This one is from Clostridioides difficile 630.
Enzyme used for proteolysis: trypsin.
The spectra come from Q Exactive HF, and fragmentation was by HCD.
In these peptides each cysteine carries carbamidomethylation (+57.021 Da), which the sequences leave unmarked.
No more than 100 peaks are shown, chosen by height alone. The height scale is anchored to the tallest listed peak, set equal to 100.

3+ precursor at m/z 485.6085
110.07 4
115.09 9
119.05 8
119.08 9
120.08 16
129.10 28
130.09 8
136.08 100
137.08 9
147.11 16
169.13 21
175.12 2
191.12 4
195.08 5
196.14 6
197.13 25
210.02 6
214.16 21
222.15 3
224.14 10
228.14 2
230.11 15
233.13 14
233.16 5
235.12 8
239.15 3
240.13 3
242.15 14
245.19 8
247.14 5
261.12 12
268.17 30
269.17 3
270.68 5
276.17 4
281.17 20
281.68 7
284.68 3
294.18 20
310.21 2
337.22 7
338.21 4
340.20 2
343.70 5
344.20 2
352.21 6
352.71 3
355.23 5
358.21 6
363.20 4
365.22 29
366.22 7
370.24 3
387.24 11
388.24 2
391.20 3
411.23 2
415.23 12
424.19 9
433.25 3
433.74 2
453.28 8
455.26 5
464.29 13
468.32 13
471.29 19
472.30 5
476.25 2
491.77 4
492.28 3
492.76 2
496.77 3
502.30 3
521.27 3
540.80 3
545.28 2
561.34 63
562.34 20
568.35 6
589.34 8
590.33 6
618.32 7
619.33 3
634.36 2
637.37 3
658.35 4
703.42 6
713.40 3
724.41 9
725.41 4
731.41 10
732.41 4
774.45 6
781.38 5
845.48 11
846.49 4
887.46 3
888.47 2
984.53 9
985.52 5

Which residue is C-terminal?
Residue: lysine (K).

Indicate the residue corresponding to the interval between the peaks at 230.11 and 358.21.
Subtraction gives 128.10, which matches the residue mass of lysine (K) (128.09).

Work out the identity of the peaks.
120.08 imm F; 129.10 y(1)-H2O+; 130.09 y(1)-NH3+; 136.08 imm Y; 137.08 imm Y isotope; 147.11 y(1)+; 169.13 internal-PV-CO; 197.13 internal-PV; 230.11 b(2)+; 233.13 internal-PY-CO; 261.12 internal-PY; 268.17 internal-PVA; 269.17 internal-PVA isotope; 276.17 y(2)-H2O+; 281.17 y(5)++; 281.68 y(5)++ isotope; 284.68 b(5)++; 294.18 y(2)+; 340.20 b(3)-H2O+; 358.21 b(3)+; 365.22 y(3)+; 366.22 y(3)+ isotope; 370.24 internal-QKI; 415.23 internal-PVAF; 424.19 internal-PYY; 453.28 b(4)-H2O+; 464.29 y(4)+; 471.29 b(4)+; 472.30 b(4)+ isotope; 492.76 y(8)++; 502.30 internal-KIPY; 561.34 y(5)+; 562.34 y(5)+ isotope; 568.35 b(5)+; 703.42 a(6)+; 713.40 b(6)-H2O+; 724.41 y(6)+; 725.41 y(6)+ isotope; 731.41 b(6)+; 732.41 b(6)+ isotope; 887.46 y(7)+; 888.47 y(7)+ isotope; 984.53 y(8)+; 985.52 y(8)+ isotope

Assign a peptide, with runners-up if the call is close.
TQKIPYYPVAFK
Probability correct: 0.99
Could also be: nothing close
Probable co-eluting peptide: LFDPHAAINISTR, charge 3, m/z 485.60; its peaks: 175.12 y(1)+; 363.20 y(3)+; 590.33 y(5)+; 774.45 y(7)+; 845.48 y(8)+